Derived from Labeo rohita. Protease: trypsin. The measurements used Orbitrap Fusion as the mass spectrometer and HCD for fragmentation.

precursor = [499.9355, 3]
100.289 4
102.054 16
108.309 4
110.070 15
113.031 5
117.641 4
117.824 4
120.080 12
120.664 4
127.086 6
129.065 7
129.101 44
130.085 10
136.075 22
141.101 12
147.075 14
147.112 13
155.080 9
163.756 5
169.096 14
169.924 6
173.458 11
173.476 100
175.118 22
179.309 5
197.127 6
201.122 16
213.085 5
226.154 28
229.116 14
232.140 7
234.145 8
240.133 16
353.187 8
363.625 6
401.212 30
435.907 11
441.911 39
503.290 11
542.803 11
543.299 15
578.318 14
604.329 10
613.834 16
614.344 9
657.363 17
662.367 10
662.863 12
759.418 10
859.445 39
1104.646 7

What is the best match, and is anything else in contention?
SSPAAPKPGTPTTASK
Confidence: 0.99

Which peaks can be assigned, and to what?
129.101: y1-H2O | 130.085: y1-NH3 | 147.075: a2 | 147.112: y1 | 234.145: y2 | 240.133: int PAA | 353.187: y7^2 | 441.911: y14^3 | 542.803: y11^2 | 578.318: y12^2 | 604.329: y6 | 613.834: y13^2 | 662.367: y14^2 | 662.863: y14^2 M+1 | 859.445: y9